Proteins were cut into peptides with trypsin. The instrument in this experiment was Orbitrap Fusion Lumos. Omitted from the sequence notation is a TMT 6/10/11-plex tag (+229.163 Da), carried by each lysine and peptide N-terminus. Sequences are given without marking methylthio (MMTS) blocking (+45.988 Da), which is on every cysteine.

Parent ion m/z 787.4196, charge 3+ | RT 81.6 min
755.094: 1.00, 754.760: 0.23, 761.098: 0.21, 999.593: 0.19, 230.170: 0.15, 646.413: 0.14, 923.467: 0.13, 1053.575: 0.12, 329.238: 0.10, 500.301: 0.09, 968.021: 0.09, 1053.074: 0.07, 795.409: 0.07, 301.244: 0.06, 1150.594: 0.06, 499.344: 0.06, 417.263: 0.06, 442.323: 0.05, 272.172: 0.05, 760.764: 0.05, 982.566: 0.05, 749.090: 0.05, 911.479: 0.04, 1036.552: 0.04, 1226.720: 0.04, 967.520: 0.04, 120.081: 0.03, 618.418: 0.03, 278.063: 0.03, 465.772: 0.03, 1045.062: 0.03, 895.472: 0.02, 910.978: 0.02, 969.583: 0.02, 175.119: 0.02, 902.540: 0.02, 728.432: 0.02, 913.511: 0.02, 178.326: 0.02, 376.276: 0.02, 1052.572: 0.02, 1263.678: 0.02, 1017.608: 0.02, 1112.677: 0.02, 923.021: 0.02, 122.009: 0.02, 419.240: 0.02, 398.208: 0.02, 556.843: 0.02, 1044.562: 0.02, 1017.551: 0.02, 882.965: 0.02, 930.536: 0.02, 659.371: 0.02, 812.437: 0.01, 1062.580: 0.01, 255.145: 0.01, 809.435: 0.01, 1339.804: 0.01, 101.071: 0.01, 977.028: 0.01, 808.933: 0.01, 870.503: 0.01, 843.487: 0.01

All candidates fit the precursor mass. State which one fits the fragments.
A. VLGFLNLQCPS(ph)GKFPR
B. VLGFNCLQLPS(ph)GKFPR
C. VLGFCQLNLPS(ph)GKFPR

Best fit: C
Matched b and y ions by option: 10 for A, 11 for B and 13 for C.

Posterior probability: 99%
Peak labels:
101.071	immonium Q
120.081	immonium F
175.119	y1
230.170	tag ion
255.145	y2-NH3
272.172	y2
278.063	int. CQ
301.244	a1
329.238	b1
417.263	y5 2+
419.240	y3
442.323	b2
499.344	b3
500.301	y7-H3PO4 2+
556.843	y8-H3PO4 2+
618.418	a4
646.413	b4
754.760	precursor-H3PO4 3+
795.409	b5
808.933	y12-H3PO4 2+
809.435	y12-H3PO4 2+ isotope
895.472	a6
902.540	y6-H3PO4
910.978	y14-H3PO4 2+
911.479	y14-H3PO4 2+ isotope
923.467	b6
967.520	y15-H3PO4 2+
999.593	y7-H3PO4
1036.552	b7
1112.677	y8-H3PO4
1150.594	b8
1226.720	y9-H3PO4
1263.678	b9
1339.804	y10-H3PO4